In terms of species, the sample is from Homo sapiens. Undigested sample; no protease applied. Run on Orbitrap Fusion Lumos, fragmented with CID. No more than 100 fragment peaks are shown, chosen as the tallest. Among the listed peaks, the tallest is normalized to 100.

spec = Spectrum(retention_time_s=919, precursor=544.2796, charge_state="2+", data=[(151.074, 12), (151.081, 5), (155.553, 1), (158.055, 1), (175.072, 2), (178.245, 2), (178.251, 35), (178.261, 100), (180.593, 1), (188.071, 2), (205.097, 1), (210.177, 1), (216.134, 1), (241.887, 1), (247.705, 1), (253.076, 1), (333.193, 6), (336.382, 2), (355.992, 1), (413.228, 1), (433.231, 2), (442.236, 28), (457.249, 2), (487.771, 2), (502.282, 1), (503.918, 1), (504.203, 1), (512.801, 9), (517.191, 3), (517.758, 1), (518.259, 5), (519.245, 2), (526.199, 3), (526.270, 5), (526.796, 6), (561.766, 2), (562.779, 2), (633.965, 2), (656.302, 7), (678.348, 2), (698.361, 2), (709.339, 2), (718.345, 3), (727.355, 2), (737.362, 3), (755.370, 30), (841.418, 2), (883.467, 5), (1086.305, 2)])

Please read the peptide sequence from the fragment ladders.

The precursor is at m/z 544.2796, its charge is 2+, and its neutral mass is 1086.545 Da.

Reading from the C-terminal end, the y series starts at water plus a proton (19.018):
y1 205.097: +186.079 = W
y2 333.193: +128.096 = K
y? 698.361: +365.168 = an unassigned stretch
Step from the final y ion to the whole peptide (MH+): 389.19 = an unassigned stretch

From the N-terminus, the b series, with one proton (1.007) as its origin:
b2 175.072: +174.065 = a gap consistent with A + C, or S + S
b? 519.245: +344.173 = an unassigned stretch
b? 656.302: +137.057 = H
b? 755.370: +99.068 = V
b? 883.467: +128.097 = K
The last b ion falls 186.07 short of MH+ minus water, which corresponds to W

Between the cleavages of b 175.072 and y 698.361, by the precursor mass: 215.13 = a gap consistent with K + S
Between the cleavages of b 519.245 and y 698.361, by the precursor mass: 129.05 = E

Partial sequence: {174.065}{215.13}EHVKW.

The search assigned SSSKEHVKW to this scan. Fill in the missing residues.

SS accounts for the 174.065 gap (calc. 174.064).
SK accounts for the 215.13 gap (calc. 215.127).
Its calculated mass is 1086.546 Da, and the precursor gives 1086.545.

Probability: 0.99
Fragment ions: 175.07 (b2+); 205.10 (y1+); 333.19 (y2+); 433.23 (b8-H2O++); 442.24 (b8++); 457.25 (y7++); 519.25 (b5+); 656.30 (b6+); 698.36 (y5+); 737.36 (b7-H2O+); 755.37 (b7+); 883.47 (b8+)